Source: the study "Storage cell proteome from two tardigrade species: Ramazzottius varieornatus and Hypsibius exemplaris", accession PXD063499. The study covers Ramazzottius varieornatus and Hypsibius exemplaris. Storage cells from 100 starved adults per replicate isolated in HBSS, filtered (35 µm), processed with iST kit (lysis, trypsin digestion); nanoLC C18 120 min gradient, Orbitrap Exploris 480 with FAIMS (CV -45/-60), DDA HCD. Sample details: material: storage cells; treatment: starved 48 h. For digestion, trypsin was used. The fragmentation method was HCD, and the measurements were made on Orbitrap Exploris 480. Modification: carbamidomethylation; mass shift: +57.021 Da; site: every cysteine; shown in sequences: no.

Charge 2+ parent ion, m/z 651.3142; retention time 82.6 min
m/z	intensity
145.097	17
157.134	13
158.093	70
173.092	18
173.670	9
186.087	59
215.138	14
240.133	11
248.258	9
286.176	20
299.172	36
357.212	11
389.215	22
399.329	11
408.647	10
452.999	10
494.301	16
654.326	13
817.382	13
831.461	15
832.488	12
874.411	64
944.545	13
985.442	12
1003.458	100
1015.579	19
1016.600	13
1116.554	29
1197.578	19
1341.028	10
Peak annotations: 494.301 y4 | 654.326 y5 +C | 817.382 y6 +Y | 874.411 y7 +G | 1003.458 y8 +E | 1116.554 y9 +L | 186.087 b2 +NA | 299.172 b3 +L | 985.442 y8-H2O | 158.093 a2
Best hit: NALEGYCFSIK
How sure: firm, 99%
Modifications: only the fixed ones; Molecular formula: C58H88N14O18S; Theoretical neutral mass: 1300.6122 Da; Error: +1.3 ppm; Backbone bonds with an ion: 6 of 10; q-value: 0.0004; Observed mass: 1300.614 Da